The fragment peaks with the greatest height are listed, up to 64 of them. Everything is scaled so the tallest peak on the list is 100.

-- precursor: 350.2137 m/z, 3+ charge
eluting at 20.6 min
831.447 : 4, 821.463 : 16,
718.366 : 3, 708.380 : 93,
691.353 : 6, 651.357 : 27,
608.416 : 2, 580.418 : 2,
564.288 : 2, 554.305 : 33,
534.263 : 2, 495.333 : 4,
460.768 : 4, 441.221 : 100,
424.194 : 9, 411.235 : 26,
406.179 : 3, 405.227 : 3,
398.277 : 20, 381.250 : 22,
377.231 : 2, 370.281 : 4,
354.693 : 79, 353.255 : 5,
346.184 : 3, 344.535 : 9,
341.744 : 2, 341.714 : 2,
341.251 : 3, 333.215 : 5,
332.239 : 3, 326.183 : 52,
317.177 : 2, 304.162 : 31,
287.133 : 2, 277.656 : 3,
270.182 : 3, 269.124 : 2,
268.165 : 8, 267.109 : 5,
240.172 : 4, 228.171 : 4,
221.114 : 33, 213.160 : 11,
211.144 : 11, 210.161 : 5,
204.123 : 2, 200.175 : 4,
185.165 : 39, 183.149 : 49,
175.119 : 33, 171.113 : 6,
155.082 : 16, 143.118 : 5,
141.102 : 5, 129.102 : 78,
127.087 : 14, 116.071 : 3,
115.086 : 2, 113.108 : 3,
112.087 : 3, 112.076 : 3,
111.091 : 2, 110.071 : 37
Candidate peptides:
- KVLGPIHER (almost certain)
Monoisotopic mass: 1047.6189 Da
Precursor mass error: +0.3 ppm
Cleavages seen: 8 of 8
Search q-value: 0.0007
Protein: UDP-N-acetylglucosamine--dolichyl-phosphate N-acetylglucosaminephosphotransferase (DPAGT1, Q9H3H5)
Measured neutral mass: 1047.619 Da
Order not fixed by the main ion series: none
Interpreted peaks: 110.071 = imm(H), 112.087 = imm(R-NH3), 127.087 = internal GP-CO, 143.118 = internal LG-CO, 155.082 = internal GP, 171.113 = internal LG, 175.119 = y1, 185.165 = internal VL-CO, 200.175 = a2, 210.161 = b2-H2O, 211.144 = b2-NH3, 213.160 = internal VL, 221.114 = y3^2+, 228.171 = b2, 267.109 = internal HE, 268.165 = internal LGP, 270.182 = internal VLG, 277.656 = y4^2+, 287.133 = y2-NH3, 304.162 = y2, 317.177 = y5-H2O^2+, 326.183 = y5^2+, 341.251 = b3, 344.535 = prec-NH3^3+, 346.184 = y6-NH3^2+, 354.693 = y6^2+, 370.281 = a4, 381.250 = b4-NH3, 398.277 = b4, 405.227 = internal GPIH, 411.235 = y7^2+, 424.194 = y3-NH3, 441.221 = y3, 460.768 = y8^2+, 495.333 = b5, 554.305 = y4, 580.418 = a6, 608.416 = b6, 651.357 = y5, 691.353 = y6-NH3, 708.380 = y6, 821.463 = y7

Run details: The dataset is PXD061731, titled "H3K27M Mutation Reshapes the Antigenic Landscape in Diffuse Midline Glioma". The sample was sourced from Homo sapiens. Experimental condition: strain: BT245; material: cells; genotype: H3K27M knockout (mutant H3F3A allele disrupted); health: diffuse midline glioma, H3K27-altered; treatment: untreated; medium: tumour stem medium; extract: HLA class I immunoprecipitation (W6/32). Enzyme field: none; sample not digested. How were the spectra acquired? On Orbitrap Exploris 480, using HCD.